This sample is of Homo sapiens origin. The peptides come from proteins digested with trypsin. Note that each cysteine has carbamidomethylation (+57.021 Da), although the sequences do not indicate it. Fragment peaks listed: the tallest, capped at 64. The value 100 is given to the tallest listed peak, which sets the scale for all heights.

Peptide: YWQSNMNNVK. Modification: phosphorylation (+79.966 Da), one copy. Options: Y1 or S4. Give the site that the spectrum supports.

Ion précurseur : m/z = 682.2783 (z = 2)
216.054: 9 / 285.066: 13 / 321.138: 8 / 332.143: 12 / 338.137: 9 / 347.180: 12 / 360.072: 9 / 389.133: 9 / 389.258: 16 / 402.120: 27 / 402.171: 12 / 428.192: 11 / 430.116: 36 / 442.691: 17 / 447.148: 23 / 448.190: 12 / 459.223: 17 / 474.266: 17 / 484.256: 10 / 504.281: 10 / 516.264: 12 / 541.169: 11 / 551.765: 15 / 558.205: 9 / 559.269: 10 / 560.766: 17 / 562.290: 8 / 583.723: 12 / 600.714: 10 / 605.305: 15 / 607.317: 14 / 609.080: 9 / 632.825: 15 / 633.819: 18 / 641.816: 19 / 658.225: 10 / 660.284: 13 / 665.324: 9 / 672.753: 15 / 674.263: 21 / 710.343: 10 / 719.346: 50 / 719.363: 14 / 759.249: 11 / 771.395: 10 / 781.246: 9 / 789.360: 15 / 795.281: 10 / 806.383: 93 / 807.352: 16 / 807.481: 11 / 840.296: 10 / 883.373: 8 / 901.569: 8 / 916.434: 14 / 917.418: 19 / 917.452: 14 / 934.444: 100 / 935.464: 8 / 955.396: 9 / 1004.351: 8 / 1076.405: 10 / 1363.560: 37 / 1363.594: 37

The modified residue is Y1: Y[+79.9663]WQSNMNNVK. Placement on Y1 fits b2 at 430.116, y7 at 806.383 and y8 at 934.444; placement on S4 does not.

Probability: 99%
Peak identities:
| m/z | ion |
|---|---|
| 402.120 | a2 |
| 430.116 | b2 |
| 474.266 | y4 |
| 551.765 | y9-H2O^2 |
| 560.766 | y9^2 |
| 605.305 | y5 |
| 719.346 | y6 |
| 759.249 | b5 |
| 789.360 | y7-NH3 |
| 806.383 | y7 |
| 916.434 | y8-H2O |
| 917.418 | y8-NH3 |
| 934.444 | y8 |
| 1004.351 | b7 |